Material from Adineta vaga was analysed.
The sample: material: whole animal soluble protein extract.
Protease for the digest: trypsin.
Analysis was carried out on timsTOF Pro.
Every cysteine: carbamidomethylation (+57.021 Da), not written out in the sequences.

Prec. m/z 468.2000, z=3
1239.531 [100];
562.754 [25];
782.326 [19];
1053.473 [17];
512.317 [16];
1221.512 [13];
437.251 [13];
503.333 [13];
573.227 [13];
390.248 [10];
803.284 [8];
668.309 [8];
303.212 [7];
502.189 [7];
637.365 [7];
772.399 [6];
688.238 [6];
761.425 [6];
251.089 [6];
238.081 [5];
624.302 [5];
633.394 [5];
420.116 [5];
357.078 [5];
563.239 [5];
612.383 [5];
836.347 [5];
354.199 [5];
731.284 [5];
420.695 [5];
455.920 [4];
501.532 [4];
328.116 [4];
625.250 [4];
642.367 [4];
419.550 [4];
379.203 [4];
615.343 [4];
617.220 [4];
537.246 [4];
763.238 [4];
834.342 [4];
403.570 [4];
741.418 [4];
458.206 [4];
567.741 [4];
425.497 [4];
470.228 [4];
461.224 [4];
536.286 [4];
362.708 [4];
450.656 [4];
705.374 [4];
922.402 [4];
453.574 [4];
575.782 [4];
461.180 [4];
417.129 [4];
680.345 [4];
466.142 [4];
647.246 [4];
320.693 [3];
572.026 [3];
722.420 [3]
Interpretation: YDADRDDDYVR, moderate, 80%; else other, very weak, 20%
Measured neutral mass: 1401.578 Da
What each peak is:
1239.531 [100] = y10;
562.754 [25] = y9²⁺;
782.326 [19] = y6;
1053.473 [17] = y8;
512.317 [16] = ?;
1221.512 [13] = y10-H2O;
437.251 [13] = y3;
503.333 [13] = ?;
573.227 [13] = ?;
390.248 [10] = ?;
803.284 [8] = ?;
668.309 [8] = ?;
303.212 [7] = ?;
502.189 [7] = int(DRDD);
637.365 [7] = ?;
772.399 [6] = ?;
688.238 [6] = ?;
761.425 [6] = ?;
251.089 [6] = ?;
238.081 [5] = ?;
624.302 [5] = ?;
633.394 [5] = ?;
420.116 [5] = ?;
357.078 [5] = ?;
563.239 [5] = ?;
612.383 [5] = ?;
836.347 [5] = ?;
354.199 [5] = ?;
731.284 [5] = ?;
420.695 [5] = ?;
455.920 [4] = ?;
501.532 [4] = ?;
328.116 [4] = ?;
625.250 [4] = ?;
642.367 [4] = ?;
419.550 [4] = ?;
379.203 [4] = ?;
615.343 [4] = ?;
617.220 [4] = ?;
537.246 [4] = ?;
763.238 [4] = ?;
834.342 [4] = ?;
403.570 [4] = ?;
741.418 [4] = ?;
458.206 [4] = ?;
567.741 [4] = ?;
425.497 [4] = ?;
470.228 [4] = ?;
461.224 [4] = ?;
536.286 [4] = ?;
362.708 [4] = ?;
450.656 [4] = ?;
705.374 [4] = ?;
922.402 [4] = ?;
453.574 [4] = ?;
575.782 [4] = ?;
461.180 [4] = ?;
417.129 [4] = ?;
680.345 [4] = ?;
466.142 [4] = ?;
647.246 [4] = ?;
320.693 [3] = ?;
572.026 [3] = ?;
722.420 [3] = ?